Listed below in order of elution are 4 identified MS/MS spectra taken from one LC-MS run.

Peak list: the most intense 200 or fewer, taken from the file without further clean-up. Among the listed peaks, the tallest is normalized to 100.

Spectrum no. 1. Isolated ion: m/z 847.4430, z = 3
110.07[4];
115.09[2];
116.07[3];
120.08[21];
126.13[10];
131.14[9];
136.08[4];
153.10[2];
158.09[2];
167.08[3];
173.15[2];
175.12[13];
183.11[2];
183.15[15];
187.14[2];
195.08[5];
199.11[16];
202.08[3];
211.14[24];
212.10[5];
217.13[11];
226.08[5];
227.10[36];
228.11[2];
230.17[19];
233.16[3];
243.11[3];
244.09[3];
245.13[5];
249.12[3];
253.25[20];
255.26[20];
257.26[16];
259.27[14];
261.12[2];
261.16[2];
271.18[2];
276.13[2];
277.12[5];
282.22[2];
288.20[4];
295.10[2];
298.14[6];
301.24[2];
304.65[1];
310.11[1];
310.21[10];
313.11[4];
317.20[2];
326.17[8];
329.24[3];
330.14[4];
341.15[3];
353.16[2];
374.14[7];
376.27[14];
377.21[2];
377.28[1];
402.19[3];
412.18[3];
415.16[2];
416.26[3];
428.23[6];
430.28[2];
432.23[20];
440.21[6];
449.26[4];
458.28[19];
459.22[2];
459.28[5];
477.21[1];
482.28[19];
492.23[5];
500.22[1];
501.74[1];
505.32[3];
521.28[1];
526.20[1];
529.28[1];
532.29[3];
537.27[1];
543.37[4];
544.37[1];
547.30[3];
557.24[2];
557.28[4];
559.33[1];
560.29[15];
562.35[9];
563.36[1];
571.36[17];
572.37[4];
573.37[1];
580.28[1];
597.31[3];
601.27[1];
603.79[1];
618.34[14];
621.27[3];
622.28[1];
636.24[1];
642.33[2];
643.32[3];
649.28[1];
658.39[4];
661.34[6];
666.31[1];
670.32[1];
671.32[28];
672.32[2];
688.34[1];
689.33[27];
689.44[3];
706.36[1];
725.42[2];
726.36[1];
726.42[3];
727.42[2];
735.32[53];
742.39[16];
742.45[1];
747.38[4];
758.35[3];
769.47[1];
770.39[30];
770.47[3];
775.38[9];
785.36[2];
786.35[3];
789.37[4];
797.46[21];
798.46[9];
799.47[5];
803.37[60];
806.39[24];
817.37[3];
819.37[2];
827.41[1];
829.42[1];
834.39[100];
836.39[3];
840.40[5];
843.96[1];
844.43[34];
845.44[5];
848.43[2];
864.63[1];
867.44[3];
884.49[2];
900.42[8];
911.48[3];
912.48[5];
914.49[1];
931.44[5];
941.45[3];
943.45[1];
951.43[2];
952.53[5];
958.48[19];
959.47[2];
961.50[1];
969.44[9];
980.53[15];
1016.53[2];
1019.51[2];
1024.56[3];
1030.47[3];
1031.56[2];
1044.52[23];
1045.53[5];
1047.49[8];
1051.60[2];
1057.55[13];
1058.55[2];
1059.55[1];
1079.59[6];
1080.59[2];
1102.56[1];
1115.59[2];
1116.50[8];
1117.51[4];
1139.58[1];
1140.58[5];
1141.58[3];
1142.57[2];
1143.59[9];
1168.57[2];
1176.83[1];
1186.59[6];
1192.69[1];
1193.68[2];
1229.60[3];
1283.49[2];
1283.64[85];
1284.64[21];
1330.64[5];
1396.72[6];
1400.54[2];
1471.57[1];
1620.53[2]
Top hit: (+229.16)-M(+15.99)DENVPLVIPEVNPEAMAGIR with an M+1 precursor (confidence 99%)
Mods: a TMT 6/10/11-plex tag on the N-terminus and oxidation on M1
Formula: C107[13C]4H184N27[15N]O35S2
Share of listed intensity explained: 46%
Taxon: Pisum sativum
Marked peaks: 126.13: tag reporter | 131.14: tag reporter | 158.09: y1-NH3 | 175.12: y1 | 230.17: cleaved tag | 271.18: y2-NH3 | 288.20: y2 | 298.14: PEA internal | 310.21: VPL internal | 326.17: PEV internal | 341.15: NPE internal | 377.21: b1 | 412.18: NPEA internal | 416.26: y4 | 428.23: b2-CH4SO | 440.21: ENVP internal | 492.23: b2 | 500.22: PEAMA internal | 537.27: PEVNP internal | 547.30: y5 | 557.24: PEAMAG internal | 557.28: b3-CH4SO | 618.34: y6 | 621.27: b3 | 622.28: b3 isotope | 642.33: y12^2+ | 666.31: PEVNPE internal | 671.32: b4-CH4SO | 672.32: b4-CH4SO isotope | 735.32: b4 | 747.38: y7 | 770.39: b5-CH4SO | 806.39: a5 | 827.41: y8-NH3 | 834.39: b5 | 844.43: y8 | 845.44: y8 isotope | 867.44: b6-CH4SO | 931.44: b6 | 941.45: y9-NH3 | 958.48: y9 | 959.47: y9 isotope | 980.53: b7-CH4SO | 1016.53: a7 | 1044.52: b7 | 1045.53: b7 isotope | 1057.55: y10 | 1058.55: y10 isotope | 1059.55: y10 2nd isotope | 1079.59: b8-CH4SO | 1080.59: b8-CH4SO isotope | 1115.59: a8 | 1143.59: b8 | 1168.57: y11-H2O | 1186.59: y11 | 1283.64: y12 | 1284.64: y12 isotope | 1396.72: y13

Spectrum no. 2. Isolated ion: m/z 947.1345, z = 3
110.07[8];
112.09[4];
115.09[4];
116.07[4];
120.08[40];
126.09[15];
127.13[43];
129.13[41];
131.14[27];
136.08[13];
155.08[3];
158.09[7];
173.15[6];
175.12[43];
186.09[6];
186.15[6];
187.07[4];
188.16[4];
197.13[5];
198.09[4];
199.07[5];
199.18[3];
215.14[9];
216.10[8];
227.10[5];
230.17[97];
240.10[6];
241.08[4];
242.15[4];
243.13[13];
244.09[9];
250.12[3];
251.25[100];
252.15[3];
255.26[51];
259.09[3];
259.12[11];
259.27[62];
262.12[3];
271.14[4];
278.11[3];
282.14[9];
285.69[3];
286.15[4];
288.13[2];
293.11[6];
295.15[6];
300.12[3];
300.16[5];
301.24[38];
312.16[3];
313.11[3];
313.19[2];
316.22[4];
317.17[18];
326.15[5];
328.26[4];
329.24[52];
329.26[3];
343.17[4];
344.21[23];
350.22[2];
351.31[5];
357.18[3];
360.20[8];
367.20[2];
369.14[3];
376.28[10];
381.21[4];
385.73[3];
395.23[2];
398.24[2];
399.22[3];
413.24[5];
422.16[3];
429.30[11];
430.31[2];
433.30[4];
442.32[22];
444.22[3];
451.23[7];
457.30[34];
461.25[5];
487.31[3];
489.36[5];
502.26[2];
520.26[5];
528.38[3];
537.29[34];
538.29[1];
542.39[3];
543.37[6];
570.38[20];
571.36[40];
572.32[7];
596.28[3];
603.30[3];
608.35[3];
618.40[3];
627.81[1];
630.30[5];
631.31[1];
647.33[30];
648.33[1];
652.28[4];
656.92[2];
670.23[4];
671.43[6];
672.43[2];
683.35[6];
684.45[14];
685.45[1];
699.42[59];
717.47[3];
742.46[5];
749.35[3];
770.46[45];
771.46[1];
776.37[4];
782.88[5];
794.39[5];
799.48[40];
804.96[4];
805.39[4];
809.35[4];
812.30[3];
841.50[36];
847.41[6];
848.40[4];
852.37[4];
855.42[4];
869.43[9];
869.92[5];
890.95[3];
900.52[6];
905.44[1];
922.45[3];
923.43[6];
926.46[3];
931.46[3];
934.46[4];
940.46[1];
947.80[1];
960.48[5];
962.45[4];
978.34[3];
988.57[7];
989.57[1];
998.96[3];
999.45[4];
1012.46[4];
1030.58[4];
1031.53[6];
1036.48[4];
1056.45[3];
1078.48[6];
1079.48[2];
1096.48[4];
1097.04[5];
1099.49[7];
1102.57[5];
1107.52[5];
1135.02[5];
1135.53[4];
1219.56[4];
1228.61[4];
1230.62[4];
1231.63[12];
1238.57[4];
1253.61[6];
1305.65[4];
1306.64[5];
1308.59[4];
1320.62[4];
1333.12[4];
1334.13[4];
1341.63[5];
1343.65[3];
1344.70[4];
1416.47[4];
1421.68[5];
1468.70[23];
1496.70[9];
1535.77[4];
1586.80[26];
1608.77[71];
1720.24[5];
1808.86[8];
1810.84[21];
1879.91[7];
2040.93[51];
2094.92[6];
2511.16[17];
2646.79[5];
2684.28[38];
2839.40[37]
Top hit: (+229.16)-VLELDTESDGGEIQAALAEWTGQR and a sodium ion in place of a proton (+21.982 Da), position not fixed by the fragments (confidence 90%)
Taxon: Pisum sativum
Marked peaks: 112.09: imm R-NH3 | 127.13: tag reporter | 129.13: tag reporter | 131.14: tag reporter | 158.09: y1-NH3 | 175.12: y1 | 230.17: cleaved tag | 271.14: QAA internal | 286.15: y2-NH3 | 301.24: a1 | 313.19: IQA internal | 329.24: b1 | 343.17: y3-NH3 | 360.20: y3 | 442.32: b2 | 444.22: y4-NH3 | 461.25: y4 | 543.37: a3 | 571.36: b3 | 630.30: y5-NH3 | 631.31: y5-NH3 isotope | 647.33: y5 | 648.33: y5 isotope | 684.45: b4 | 685.45: b4 isotope | 776.37: y6 | 799.48: b5 | 847.41: y7 | 900.52: b6 | 960.48: y8 | 1012.46: y19-NH3^2+ | 1031.53: y9 | 1078.48: y20^2+ | 1102.57: y10 | 1135.02: y21^2+ | 1230.62: y11 | 1231.63: b9 | 1468.70: a12 | 1496.70: b12 | 1608.77: y15 | 1808.86: b15 | 1810.84: y17 | 1879.91: b16 | 2040.93: y19 | 2511.16: y23 | 2839.40: prec

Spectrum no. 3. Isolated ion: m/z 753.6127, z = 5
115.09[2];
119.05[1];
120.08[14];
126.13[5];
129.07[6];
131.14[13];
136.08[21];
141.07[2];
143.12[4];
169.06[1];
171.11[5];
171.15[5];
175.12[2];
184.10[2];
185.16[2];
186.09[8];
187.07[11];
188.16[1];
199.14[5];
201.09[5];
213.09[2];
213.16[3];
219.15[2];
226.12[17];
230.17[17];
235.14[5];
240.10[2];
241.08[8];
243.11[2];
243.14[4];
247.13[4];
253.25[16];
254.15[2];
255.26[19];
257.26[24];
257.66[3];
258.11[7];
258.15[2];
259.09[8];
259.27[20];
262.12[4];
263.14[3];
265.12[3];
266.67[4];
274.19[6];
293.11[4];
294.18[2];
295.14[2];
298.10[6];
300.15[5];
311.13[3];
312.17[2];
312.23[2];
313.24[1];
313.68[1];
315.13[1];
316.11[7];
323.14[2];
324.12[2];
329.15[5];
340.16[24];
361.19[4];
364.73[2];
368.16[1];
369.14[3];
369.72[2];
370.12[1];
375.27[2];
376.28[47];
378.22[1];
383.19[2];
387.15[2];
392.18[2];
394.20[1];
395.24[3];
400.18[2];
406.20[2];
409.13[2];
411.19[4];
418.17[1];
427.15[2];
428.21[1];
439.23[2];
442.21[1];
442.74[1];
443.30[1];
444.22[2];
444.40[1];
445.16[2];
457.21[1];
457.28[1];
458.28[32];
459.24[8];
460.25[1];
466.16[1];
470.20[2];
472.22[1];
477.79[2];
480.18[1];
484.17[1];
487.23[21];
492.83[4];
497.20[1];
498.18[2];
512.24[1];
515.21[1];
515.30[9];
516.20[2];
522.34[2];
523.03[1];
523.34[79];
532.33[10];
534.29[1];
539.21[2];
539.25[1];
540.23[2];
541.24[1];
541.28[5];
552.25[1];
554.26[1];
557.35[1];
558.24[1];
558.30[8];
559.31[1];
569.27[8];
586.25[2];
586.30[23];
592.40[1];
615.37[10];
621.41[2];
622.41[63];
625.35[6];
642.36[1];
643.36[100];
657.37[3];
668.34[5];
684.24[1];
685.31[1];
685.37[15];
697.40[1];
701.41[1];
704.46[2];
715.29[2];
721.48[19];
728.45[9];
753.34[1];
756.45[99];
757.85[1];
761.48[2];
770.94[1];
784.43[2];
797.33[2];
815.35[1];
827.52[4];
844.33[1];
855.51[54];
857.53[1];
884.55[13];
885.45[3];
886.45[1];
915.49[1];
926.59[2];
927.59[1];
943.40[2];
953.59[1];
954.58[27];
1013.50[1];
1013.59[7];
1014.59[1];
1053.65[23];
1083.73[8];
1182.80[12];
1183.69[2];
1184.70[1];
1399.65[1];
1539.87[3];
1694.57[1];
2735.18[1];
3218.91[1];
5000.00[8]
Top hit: (+229.16)-K(+100.02)GQLVVVPQNFVVAEQAGEEEGLEYVVFK(+229.16) (confidence 90%)
Mods: a TMT 6/10/11-plex tag on the N-terminus, succinylation on K1 and a TMT 6/10/11-plex tag on K29
Formula: C167[13C]8H273N37[15N]2O52
Share of listed intensity explained: 75%
Marked peaks: 120.08: imm F | 126.13: tag reporter | 129.07: AG internal | 131.14: tag reporter | 136.08: imm Y | 143.12: VA-CO internal | 169.06: GE-H2O internal | 171.11: VA internal | 171.15: VV-CO internal | 185.16: LV-CO internal | 186.09: GQ internal | 187.07: GE internal | 199.14: VV internal | 201.09: AE internal | 213.16: LV internal | 226.12: PQ internal | 230.17: cleaved tag | 235.14: YV-CO internal | 240.10: EQ-H2O internal | 241.08: EE-H2O internal | 243.11: QN internal | 243.14: LE internal | 258.11: EQ internal | 258.15: b2^2+ | 259.09: EE internal | 262.12: NF internal | 263.14: YV internal | 265.12: EY-CO internal | 293.11: EY internal | 298.10: GEE-H2O internal | 300.15: VAE internal | 311.13: AEQ-H2O internal | 312.23: LVV internal | 316.11: GEE internal | 329.15: AEQ internal | 340.16: PQN internal | 361.19: NFV internal | 369.72: b4-H2O^2+ | 376.28: y1 | 387.15: AGEE internal | 392.18: EYV internal | 400.18: AEQA internal | 406.20: LEY internal | 428.21: VAEQ internal | 439.23: VPQN internal | 445.16: GEEE internal | 458.28: b1 | 460.25: NFVV internal | 477.79: b6^2+ | 487.23: PQNF internal | 515.30: b2 | 523.34: y2 | 586.30: PQNFV internal | 615.37: a3 | 622.41: y3 | 625.35: b3-H2O | 643.36: b3 | 685.37: PQNFVV internal | 704.46: y4-NH3 | 721.48: y4 | 728.45: a4 | 756.45: b4 | 827.52: a5 | 855.51: b5 | 884.55: y5 | 926.59: a6 | 927.59: a6 isotope | 954.58: b6 | 1013.59: y6 | 1014.59: y6 isotope | 1053.65: b7 | 1183.69: y8 | 1184.70: y8 isotope | 1539.87: b11

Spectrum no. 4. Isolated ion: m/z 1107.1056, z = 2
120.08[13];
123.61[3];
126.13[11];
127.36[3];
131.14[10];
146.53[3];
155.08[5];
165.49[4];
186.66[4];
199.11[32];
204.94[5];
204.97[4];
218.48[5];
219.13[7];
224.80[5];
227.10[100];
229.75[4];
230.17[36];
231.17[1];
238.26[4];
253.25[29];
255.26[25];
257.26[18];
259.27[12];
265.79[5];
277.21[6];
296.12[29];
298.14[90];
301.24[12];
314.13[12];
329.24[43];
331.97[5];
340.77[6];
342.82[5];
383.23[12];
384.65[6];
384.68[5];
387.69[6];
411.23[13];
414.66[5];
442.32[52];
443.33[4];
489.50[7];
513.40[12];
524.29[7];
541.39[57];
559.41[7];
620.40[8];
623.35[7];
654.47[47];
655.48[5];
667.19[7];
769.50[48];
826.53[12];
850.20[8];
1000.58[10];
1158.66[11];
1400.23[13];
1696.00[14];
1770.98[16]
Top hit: (+229.16)-VIVLN(+0.98)GSSGTPESLPEALSI (confidence 85%)
Mods: a TMT 6/10/11-plex tag on the N-terminus and deamidation on N5
Formula: C95[13C]4H166N21[15N]O34
Share of listed intensity explained: 55%
Marked peaks: 126.13: tag reporter | 131.14: tag reporter | 219.13: y2 | 230.17: cleaved tag | 231.17: cleaved tag isotope | 296.12: PES-H2O internal | 298.14: PEA internal | 301.24: a1 | 314.13: PES internal | 329.24: b1 | 411.23: LPEA internal | 442.32: b2 | 443.33: b2 isotope | 513.40: a3 | 541.39: b3 | 654.47: b4 | 655.48: b4 isotope | 769.50: b5 | 826.53: b6 | 1000.58: b8 | 1158.66: b10

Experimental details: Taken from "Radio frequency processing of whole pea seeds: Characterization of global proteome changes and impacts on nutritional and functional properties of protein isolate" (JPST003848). The origin of the sample is Lathyrus oleraceus subsp. oleraceus. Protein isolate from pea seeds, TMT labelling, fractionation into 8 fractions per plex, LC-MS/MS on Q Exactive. The sample was digested using trypsin. Instrument | Q Exactive.